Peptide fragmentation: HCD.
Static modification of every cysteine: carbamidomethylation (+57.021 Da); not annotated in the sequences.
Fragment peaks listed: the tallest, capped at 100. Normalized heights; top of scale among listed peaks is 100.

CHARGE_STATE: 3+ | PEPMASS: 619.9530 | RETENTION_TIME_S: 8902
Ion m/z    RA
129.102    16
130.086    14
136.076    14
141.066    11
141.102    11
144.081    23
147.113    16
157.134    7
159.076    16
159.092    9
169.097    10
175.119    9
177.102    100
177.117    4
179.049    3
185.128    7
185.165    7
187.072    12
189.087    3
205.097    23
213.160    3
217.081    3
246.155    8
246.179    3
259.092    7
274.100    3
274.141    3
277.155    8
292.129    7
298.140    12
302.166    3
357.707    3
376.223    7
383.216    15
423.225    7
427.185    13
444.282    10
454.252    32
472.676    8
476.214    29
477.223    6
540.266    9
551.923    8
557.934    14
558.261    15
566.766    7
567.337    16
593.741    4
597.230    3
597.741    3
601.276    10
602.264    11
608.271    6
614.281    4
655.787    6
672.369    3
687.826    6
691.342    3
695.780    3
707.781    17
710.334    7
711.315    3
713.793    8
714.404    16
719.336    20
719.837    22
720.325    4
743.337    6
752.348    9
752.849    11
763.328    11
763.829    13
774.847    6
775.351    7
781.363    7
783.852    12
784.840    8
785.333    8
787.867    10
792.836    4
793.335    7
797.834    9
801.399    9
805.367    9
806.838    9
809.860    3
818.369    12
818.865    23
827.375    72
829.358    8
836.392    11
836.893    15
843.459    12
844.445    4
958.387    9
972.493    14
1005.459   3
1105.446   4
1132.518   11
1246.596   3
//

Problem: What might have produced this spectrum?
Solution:
- GEPAEELCEEFLAHAR - 0.99

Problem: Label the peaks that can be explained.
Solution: 454.252 (y4) | 567.337 (y5) | 159.076 (a2) | 714.404 (y6) | 383.216 (y3) | 836.893 (y14++ iso1) | 972.493 (y8) | 557.934 (y14+++) | 427.185 (EPAE internal) | 298.140 (EPA internal) | 843.459 (y7) | 187.072 (b2) | 1132.518 (y9) | 752.849 (y12++ iso1) | 836.392 (y14++) | 787.867 (y13++) | 752.348 (y12++) | 175.119 (y1) | 540.266 (PAEEL internal) | 246.155 (y2) | 566.766 (y9++) | 687.826 (y11++) | 743.337 (y12-H2O++) | 614.281 (precursor-NH3+++) | 357.707 (y6++)